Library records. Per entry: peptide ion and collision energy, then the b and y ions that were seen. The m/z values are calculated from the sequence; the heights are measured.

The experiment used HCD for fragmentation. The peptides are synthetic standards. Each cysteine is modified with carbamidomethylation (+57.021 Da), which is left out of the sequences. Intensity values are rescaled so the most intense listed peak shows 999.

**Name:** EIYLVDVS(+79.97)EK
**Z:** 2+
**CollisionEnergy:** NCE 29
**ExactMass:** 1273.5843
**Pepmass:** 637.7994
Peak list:
(147.113;569) (y1)
(243.134;809) (b2)
(406.197;460) (b3)
(443.154;250) (y3)
(542.222;130) (y4)
(657.249;659) (y5)
(756.318;999) (y6)
(869.402;579) (y7)
(1032.465;829) (y8)
//

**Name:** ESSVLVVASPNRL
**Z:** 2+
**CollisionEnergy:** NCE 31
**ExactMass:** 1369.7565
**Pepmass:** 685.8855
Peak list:
(217.082;30) (b2)
(288.203;10) (y2)
(304.114;100) (b3)
(403.182;130) (b4)
(499.299;240) (y4)
(516.266;150) (b5)
(586.331;500) (y5)
(615.335;90) (b6)
(657.368;739) (y6)
(714.403;20) (b7)
(756.436;999) (y7)
(785.440;10) (b8)
(855.505;709) (y8)
(968.589;450) (y9)
(1067.657;40) (y10)
(1154.689;40) (y11)
//

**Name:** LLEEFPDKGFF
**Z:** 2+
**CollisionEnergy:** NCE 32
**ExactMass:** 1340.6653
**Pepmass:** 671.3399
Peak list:
(166.086;250) (y1)
(227.175;470) (b2)
(313.155;50) (y2)
(355.679;70) (y6^2+)
(356.218;140) (b3)
(429.213;30) (y7^2+)
(485.261;90) (b4)
(498.271;150) (y4)
(613.298;70) (y5)
(632.329;20) (b5)
(710.351;999) (y6)
(857.419;350) (y7)
(986.462;100) (y8)
(1029.525;70) (b9)
(1115.504;240) (y9)
(1176.594;20) (b10)
(1228.589;40) (y10)
//

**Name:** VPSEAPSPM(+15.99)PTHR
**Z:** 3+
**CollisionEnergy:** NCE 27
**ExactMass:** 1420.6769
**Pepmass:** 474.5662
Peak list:
(175.119;40) (y1)
(197.128;80) (b2)
(255.643;120) (y4^2+)
(284.160;10) (b3)
(312.178;20) (y2)
(329.160;10) (y5^2+)
(377.687;579) (y6^2+)
(413.226;30) (y3)
(421.203;30) (y7^2+)
(469.729;190) (y8^2+)
(484.240;130) (b5)
(505.248;120) (y9^2+)
(510.278;999) (y4)
(569.769;20) (y10^2+)
(581.293;80) (b6)
(613.285;140) (y11^2+)
(657.314;60) (y5)
(661.812;120) (y12^2+)
(668.325;290) (b7)
(754.366;80) (y6)
(841.398;20) (y7)
(912.413;10) (b9)
(938.451;70) (y8)
//

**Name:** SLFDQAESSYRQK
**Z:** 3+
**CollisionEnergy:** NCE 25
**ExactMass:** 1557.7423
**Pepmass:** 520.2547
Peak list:
(201.123;110) (b2)
(484.743;20) (y8^2+)
(548.773;60) (y9^2+)
(606.286;170) (y10^2+)
(679.820;999) (y11^2+)
(736.362;10) (y12^2+)
(768.400;20) (y6)
(897.442;10) (y7)
(968.480;10) (y8)
//

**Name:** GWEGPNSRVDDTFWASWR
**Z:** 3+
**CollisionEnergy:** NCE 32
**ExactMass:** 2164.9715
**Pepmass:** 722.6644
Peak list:
(175.119;110) (y1)
(244.108;689) (b2)
(353.177;10) (y5^2+)
(361.198;30) (y2)
(373.151;40) (b3)
(430.172;30) (b4)
(448.230;100) (y3)
(519.267;220) (y4)
(527.225;20) (b5)
(705.347;270) (y5)
(719.847;10) (y11^2+)
(763.363;40) (y12^2+)
(820.384;20) (y13^2+)
(852.415;80) (y6)
(868.911;290) (y14^2+)
(897.421;999) (y15^2+)
(953.463;380) (y7)
(961.943;659) (y16^2+)
(1068.490;90) (y8)
(1183.517;30) (y9)
(1213.523;20) (b11)
(1282.585;30) (y10)
(1314.571;10) (b12)
(1461.639;20) (b13)
//

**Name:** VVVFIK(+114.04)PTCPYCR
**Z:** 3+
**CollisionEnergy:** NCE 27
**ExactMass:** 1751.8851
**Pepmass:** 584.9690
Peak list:
(175.119;50) (y1)
(199.144;420) (b2)
(298.136;30) (y4^2+)
(298.213;80) (b3)
(378.152;10) (y5^2+)
(445.281;30) (b4)
(477.202;70) (y7^2+)
(558.365;10) (b5)
(595.266;260) (y4)
(598.271;430) (y8^2+)
(654.813;170) (y9^2+)
(728.347;160) (y10^2+)
(755.296;60) (y5)
(777.881;170) (y11^2+)
(827.416;20) (y12^2+)
(856.344;50) (y6)
(953.397;999) (y7)
(1195.535;100) (y8)
(1308.619;30) (y9)
//

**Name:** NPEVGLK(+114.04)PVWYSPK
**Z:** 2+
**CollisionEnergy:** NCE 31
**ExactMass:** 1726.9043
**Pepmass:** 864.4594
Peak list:
(147.113;80) (y1)
(212.103;559) (b2)
(244.166;320) (y2)
(331.198;240) (y3)
(341.146;509) (b3)
(440.214;260) (b4)
(494.261;120) (y4)
(497.235;70) (b5)
(610.320;120) (b6)
(680.340;200) (y5)
(694.390;60) (y11^2+)
(807.438;689) (y13^2+)
(852.457;300) (b7)
(876.461;999) (y7)
(1118.599;350) (y8)
(1231.683;130) (y9)
(1288.705;929) (y10)
(1387.773;290) (y11)
(1397.721;60) (b11)
(1516.816;80) (y12)
//

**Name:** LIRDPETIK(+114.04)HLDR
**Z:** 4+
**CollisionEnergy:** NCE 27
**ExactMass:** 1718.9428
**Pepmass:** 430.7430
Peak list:
(175.119;110) (y1)
(192.142;10) (b3^2+)
(227.175;40) (b2)
(249.655;220) (b4^2+)
(270.648;90) (y4^2+)
(290.146;90) (y2)
(298.182;40) (b5^2+)
(332.858;30) (y7^3+)
(362.703;50) (b6^2+)
(383.277;30) (b3)
(391.717;230) (y5^2+)
(403.230;180) (y3)
(408.223;669) (y9^3+)
(413.227;20) (b7^2+)
(448.259;170) (y6^2+)
(498.303;839) (b4)
(498.599;569) (y11^3+)
(498.783;599) (y7^2+)
(536.294;999) (y12^3+)
(540.289;400) (y4)
(563.304;160) (y8^2+)
(595.356;90) (b5)
(611.831;190) (y9^2+)
(669.344;20) (y10^2+)
(724.399;80) (b6)
(782.427;210) (y5)
(825.446;50) (b7)
(895.511;30) (y6)
(996.559;20) (y7)
//

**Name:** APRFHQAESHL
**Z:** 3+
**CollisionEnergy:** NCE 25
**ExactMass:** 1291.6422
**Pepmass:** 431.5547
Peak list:
(132.102;225) (y1)
(269.161;150) (y2)
(278.640;25) (y5^2+)
(305.166;437) (b5^2+)
(325.198;37) (b3)
(342.669;162) (y6^2+)
(356.193;262) (y3)
(369.196;912) (b6^2+)
(404.714;300) (b7^2+)
(411.199;62) (y7^2+)
(469.236;262) (b8^2+)
(472.267;50) (b4)
(484.733;25) (y8^2+)
(485.235;262) (y4)
(512.752;400) (b9^2+)
(556.273;749) (y5)
(562.783;125) (y9^2+)
(581.281;350) (b10^2+)
(609.326;999) (b5)
(611.310;400) (y10^2+)
(684.331;187) (y6)
(737.384;37) (b6)
(937.464;37) (b8)
(1024.496;75) (b9)
//

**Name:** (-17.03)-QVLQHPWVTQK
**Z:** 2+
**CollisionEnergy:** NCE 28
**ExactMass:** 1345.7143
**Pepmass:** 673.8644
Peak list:
(147.113;230) (y1)
(211.108;10) (b2)
(275.171;130) (y2)
(324.192;160) (b3)
(376.219;410) (y3)
(379.713;10) (y6^2+)
(436.724;10) (b7^2+)
(448.243;180) (y7^2+)
(452.250;70) (b4)
(475.287;120) (y4)
(486.259;10) (b8^2+)
(512.272;50) (y8^2+)
(536.782;40) (b9^2+)
(568.814;130) (y9^2+)
(589.309;629) (b5)
(661.367;110) (y5)
(686.362;30) (b6)
(758.420;999) (y6)
(872.441;140) (b7)
(895.478;240) (y7)
(971.510;280) (b8)
(1023.537;30) (y8)
(1072.557;100) (b9)
(1200.616;80) (b10)
//